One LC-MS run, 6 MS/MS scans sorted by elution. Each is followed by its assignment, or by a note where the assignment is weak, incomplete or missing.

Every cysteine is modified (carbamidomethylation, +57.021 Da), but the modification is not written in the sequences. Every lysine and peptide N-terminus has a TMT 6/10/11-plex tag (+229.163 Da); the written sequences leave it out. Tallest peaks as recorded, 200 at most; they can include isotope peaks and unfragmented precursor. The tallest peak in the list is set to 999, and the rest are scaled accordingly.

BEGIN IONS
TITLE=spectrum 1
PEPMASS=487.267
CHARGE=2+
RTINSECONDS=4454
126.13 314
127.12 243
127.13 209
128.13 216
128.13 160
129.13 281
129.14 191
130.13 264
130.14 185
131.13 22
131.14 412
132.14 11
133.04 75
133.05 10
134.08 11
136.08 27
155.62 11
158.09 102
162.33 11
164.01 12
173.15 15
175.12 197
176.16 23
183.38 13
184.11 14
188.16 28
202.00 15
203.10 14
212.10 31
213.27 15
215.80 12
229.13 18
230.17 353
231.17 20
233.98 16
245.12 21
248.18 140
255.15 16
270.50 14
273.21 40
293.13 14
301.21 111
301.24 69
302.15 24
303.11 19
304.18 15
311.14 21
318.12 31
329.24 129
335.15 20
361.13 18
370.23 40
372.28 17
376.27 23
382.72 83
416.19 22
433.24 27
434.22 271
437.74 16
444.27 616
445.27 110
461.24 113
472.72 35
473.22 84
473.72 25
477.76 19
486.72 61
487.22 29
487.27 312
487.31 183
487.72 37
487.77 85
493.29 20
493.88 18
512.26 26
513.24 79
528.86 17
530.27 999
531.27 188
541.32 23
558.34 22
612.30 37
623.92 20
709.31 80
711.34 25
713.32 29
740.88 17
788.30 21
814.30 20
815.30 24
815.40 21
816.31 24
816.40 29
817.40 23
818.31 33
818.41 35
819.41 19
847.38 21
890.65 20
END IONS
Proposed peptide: unassigned

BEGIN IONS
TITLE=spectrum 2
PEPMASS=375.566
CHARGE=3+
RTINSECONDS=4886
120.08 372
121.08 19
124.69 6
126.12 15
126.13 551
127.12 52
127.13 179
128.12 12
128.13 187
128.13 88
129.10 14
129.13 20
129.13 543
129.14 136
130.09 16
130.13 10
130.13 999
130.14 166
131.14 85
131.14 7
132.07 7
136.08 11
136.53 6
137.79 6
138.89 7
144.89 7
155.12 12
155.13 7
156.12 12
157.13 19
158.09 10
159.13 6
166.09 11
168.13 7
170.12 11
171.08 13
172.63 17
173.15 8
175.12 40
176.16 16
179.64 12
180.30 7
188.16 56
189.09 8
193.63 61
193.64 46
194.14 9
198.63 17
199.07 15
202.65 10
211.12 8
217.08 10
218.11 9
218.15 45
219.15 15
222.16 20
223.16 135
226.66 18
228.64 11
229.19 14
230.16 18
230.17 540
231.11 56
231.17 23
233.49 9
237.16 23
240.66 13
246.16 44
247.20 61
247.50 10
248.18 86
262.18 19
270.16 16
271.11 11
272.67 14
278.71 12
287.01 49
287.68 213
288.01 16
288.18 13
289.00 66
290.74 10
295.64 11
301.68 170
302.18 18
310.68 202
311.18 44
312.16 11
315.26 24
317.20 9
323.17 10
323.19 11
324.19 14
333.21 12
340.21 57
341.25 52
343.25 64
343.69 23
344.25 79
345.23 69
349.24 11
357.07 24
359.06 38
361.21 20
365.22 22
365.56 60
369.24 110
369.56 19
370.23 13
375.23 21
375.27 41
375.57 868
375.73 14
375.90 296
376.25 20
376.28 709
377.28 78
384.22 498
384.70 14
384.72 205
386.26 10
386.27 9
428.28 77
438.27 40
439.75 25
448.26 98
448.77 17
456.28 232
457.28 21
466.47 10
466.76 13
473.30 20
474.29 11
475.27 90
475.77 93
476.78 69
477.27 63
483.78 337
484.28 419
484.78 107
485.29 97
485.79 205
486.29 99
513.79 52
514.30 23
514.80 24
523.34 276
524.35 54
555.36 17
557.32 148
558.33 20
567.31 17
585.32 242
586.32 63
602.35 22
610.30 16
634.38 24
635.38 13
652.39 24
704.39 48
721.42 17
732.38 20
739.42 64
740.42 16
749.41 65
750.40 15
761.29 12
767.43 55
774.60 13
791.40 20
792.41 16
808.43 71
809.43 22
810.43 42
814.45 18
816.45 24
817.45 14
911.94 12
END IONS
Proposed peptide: unassigned

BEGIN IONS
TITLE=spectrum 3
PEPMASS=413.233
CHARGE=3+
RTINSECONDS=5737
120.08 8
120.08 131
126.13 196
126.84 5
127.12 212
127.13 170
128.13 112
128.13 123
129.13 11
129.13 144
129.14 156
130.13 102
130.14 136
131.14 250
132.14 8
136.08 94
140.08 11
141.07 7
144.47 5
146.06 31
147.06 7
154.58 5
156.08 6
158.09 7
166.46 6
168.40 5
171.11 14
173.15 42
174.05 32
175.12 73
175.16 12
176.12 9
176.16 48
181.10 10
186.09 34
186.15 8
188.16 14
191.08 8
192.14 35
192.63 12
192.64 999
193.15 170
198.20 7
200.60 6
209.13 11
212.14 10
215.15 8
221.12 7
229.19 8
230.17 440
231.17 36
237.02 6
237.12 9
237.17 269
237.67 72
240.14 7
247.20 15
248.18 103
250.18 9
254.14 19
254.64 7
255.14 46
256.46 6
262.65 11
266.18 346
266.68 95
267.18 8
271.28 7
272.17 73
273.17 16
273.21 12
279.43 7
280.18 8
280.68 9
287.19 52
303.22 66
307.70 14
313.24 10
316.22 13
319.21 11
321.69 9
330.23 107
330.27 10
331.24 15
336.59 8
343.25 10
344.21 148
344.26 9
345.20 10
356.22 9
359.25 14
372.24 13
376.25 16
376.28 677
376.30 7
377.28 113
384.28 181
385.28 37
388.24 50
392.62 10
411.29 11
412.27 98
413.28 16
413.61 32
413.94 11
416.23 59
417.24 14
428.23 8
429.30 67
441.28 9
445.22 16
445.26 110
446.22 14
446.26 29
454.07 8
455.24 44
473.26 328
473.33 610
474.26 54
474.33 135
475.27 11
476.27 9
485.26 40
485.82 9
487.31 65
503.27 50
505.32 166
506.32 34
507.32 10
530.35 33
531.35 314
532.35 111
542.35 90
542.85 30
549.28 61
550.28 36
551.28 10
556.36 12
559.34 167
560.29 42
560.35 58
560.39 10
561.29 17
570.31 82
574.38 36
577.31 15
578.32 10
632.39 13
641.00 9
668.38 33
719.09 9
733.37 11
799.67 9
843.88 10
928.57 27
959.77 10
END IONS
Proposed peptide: no peptide assigned

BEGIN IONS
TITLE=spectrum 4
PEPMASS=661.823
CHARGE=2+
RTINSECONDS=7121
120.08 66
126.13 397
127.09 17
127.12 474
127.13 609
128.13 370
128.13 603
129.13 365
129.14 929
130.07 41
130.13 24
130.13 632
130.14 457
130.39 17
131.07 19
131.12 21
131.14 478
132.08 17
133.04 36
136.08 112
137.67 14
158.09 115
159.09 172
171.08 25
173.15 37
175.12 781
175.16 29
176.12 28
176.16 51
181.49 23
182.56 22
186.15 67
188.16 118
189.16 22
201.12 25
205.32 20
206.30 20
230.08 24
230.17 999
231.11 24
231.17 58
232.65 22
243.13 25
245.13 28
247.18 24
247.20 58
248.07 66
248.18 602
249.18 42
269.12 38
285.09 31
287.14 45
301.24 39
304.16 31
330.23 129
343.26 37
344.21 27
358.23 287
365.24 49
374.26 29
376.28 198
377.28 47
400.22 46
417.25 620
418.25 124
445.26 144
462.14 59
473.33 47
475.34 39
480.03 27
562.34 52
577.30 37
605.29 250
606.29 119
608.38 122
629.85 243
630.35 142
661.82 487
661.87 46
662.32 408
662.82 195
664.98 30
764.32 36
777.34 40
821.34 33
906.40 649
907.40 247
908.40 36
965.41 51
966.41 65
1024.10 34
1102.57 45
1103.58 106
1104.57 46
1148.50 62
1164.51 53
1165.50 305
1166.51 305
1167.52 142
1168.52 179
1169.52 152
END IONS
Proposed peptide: QSCWDLER
Posterior probability: 0.80
Could also be: other [0.20]
Fragment ions: 175.12 [y1+]; 304.16 [y2+]; 417.25 [y3+]; 965.41 [y7+]; 358.23 [b1+]; 445.26 [b2+]; 605.29 [b3+]; 906.40 [b5+]; 158.09 [y1-NH3+]; 287.14 [y2-NH3+]; 400.22 [y3-NH3+]; 330.23 [a1+]; 577.30 [a3+]; 661.82 [precursor++]; 243.13 [internal LE]; 248.07 [internal SC]; 462.14 [internal CWD]; 133.04 [imm C(cam)]; 159.09 [imm W]; 230.17 [intact tag]; 126.13 [reporter]; 127.12 [reporter]; 127.13 [reporter]; 128.13 [reporter]; 128.13 [reporter]; 129.13 [reporter]; 129.14 [reporter]; 130.13 [reporter]; 130.13 [reporter]; 130.14 [reporter]; 131.14 [reporter]; 176.12 [y1+ isotope]; 231.17 [intact tag isotope]; 418.25 [y3+ isotope]; 606.29 [b3+ isotope]; 662.32 [precursor++ isotope]; 662.82 [precursor++ 2nd isotope]; 907.40 [b5+ isotope]

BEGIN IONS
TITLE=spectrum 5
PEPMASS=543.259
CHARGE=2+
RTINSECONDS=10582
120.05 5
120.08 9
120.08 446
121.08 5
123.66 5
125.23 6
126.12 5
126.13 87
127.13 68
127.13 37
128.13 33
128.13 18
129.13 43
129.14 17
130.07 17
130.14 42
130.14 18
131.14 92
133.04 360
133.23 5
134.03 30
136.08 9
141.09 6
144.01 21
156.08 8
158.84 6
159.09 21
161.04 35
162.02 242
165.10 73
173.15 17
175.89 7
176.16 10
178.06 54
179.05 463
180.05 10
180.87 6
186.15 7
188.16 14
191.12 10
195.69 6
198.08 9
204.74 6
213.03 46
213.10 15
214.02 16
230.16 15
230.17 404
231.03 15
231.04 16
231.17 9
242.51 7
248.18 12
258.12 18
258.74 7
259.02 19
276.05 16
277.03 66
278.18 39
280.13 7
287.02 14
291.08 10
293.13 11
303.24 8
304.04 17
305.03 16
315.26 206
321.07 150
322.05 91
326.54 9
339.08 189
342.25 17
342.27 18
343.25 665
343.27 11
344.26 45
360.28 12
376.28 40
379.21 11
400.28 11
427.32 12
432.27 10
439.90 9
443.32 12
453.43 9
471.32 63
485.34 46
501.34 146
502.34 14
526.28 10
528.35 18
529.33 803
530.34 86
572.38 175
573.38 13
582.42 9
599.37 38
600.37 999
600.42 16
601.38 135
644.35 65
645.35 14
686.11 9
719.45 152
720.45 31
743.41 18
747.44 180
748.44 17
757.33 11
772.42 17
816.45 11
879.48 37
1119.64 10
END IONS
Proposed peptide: no confident match
Part of the spectrum fits: TTPDVIFVFGFR [z=3] - 379.21 [y3+]; 432.27 [b2+]; 526.28 [y4+]; 644.35 [b4+]; 743.41 [b5+]; 772.42 [y6+]

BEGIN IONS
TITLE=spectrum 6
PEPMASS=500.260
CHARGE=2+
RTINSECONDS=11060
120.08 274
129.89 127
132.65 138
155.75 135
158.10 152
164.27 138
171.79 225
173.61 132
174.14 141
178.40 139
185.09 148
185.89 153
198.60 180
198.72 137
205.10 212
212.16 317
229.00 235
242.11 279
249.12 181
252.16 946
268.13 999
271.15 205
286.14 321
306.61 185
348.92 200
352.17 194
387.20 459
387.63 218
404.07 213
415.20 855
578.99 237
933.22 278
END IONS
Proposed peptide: no reliable match

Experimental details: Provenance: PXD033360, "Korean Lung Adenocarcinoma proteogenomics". The material is from Homo sapiens. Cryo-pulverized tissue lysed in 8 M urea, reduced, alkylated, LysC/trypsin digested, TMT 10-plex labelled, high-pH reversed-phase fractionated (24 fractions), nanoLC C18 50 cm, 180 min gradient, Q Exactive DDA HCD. Sample details: material: lung tissue; clinical group: never-smoker lung adenocarcinoma without EGFR or ALK alteration; extract: tryptic peptides, high-pH reversed-phase fraction, global proteome; fraction: 23. enzyme=trypsin. Precursors were fragmented using HCD; instrument: Q Exactive.